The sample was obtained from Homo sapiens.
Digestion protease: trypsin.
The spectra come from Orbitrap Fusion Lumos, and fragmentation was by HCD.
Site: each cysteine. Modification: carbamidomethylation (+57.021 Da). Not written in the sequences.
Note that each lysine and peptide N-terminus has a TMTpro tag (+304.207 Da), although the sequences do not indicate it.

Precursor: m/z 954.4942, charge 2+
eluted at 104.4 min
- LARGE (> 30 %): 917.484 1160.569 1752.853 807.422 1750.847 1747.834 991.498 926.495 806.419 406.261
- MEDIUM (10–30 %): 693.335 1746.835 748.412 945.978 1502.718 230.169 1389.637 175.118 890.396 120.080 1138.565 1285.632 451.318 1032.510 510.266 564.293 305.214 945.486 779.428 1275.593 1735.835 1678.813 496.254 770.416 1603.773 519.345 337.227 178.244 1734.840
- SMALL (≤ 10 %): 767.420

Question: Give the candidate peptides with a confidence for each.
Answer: TINDQDFFLYTAR 99%

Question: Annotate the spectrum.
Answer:
175.118  y1 +R
510.266  y4 +YTA
770.416  y6 +FL
917.484  y7 +F
1032.510  y8 +D
1160.569  y9 +Q
1275.593  y10 +D
1389.637  y11 +N
1502.718  y12 +I
406.261  b1 +T
519.345  b2 +I
748.412  b4 +ND
991.498  b6 +QD
1138.565  b7 +F
1285.632  b8 +F
945.486  parent-H2O++
945.978  parent-NH3++
120.080  imm(F)
305.214  cleaved tag

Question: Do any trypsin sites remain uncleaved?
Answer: The peptide contains none.

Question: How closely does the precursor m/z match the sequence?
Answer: m/z calculated: 954.4948. Resulting error: -0.6 ppm.